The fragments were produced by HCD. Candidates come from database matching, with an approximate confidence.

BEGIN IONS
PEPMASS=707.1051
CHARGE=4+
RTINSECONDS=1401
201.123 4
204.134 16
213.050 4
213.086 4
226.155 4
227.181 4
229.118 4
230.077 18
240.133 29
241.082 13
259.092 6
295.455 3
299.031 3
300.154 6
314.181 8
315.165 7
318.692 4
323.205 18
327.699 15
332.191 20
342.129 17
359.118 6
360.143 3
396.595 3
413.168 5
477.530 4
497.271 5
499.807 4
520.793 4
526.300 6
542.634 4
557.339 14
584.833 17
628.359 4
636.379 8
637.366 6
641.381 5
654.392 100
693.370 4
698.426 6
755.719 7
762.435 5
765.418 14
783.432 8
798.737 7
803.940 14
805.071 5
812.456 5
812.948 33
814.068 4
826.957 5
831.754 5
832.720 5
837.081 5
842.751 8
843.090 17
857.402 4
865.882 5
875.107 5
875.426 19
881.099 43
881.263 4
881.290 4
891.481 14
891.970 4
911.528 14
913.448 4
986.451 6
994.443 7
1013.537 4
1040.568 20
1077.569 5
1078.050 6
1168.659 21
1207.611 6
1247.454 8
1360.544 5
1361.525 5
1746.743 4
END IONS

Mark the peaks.
204.134 -> y2; 332.191 -> y3; 557.339 -> y5; 654.392 -> y6; 327.699 -> y6++; 783.432 -> y7; 911.528 -> y8; 1040.568 -> y9; 520.793 -> y9++; 1168.659 -> y10; 584.833 -> y10++; 641.381 -> y11++; 762.435 -> y13++; 826.957 -> y14++; 891.481 -> y15++; 637.366 -> y16+++; 1077.569 -> y18++; 842.751 -> y21+++; 881.099 -> y22+++; 300.154 -> b3; 314.181 -> y3-H2O; 315.165 -> y3-NH3; 765.418 -> y7-H2O; 201.123 -> internal LD-CO; 226.155 -> internal PK; 229.118 -> internal LD; 230.077 -> internal DN; 241.082 -> internal EE-H2O; 259.092 -> internal EE; 323.205 -> internal PPK; 359.118 -> internal DNE; 843.090 -> y21+++ iso1

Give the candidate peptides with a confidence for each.
ALDNEEEDKEEEIIKEKEPPKQGK - near certain

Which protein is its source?
ATP-binding cassette sub-family F member 1 (ABCF1, Q8NE71), residues 195 to 218.

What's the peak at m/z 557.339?
The peak at m/z 557.339 is the ion y5, which here means the last 5 residues (PKQGK), charge 1+.